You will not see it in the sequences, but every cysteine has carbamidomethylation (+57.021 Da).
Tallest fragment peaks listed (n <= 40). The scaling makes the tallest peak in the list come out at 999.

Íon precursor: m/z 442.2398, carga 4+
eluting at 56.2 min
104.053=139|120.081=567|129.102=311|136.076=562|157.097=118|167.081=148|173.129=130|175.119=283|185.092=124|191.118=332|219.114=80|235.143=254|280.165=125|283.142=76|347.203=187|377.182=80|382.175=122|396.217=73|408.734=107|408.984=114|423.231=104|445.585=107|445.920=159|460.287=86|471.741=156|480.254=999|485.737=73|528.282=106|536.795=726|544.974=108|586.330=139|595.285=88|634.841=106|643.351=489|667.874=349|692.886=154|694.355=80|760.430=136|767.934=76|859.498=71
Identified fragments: 120.081 is imm F | 136.076 is imm Y | 175.119 is y1 | 191.118 is a2 | 219.114 is b2 | 377.182 is internal-YVN | 382.175 is b3 | 423.231 is y6++ | 471.741 is y7-NH3++ | 480.254 is y7++ | 528.282 is y8-NH3++ | 536.795 is y8++ | 586.330 is y9++ | 595.285 is b5 | 634.841 is y10-NH3++ | 643.351 is y10++ | 692.886 is y11++ | 694.355 is b6
Proposed peptide: AFYVNVLNEEQRKR
Est. probability: 99%
Modifications: none | Elemental formula: C78H124N24O23 | Theoretical neutral mass: 1764.9271 Da | Precursor error: +1.7 ppm | Backbone bonds with an ion: 8 of 13 | From protein: Catalase (CAT, P04040) | Protein positions: 445-458 | Measured neutral mass: 1764.930 Da | Order not fixed by the main ion series: A1-F2, E9-K13
Probable co-eluting peptide: MPSLPSYKVGDKIATR (4+), giving 347.203 is y3 | 460.287 is y4 | 760.430 is y7 | 859.498 is y8

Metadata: organism=Homo sapiens. Experimental condition: clinical group: acute myeloid leukemia; method: Q Exactive LC-MS/MS. Digestion was done with trypsin. How were the ions fragmented? By HCD.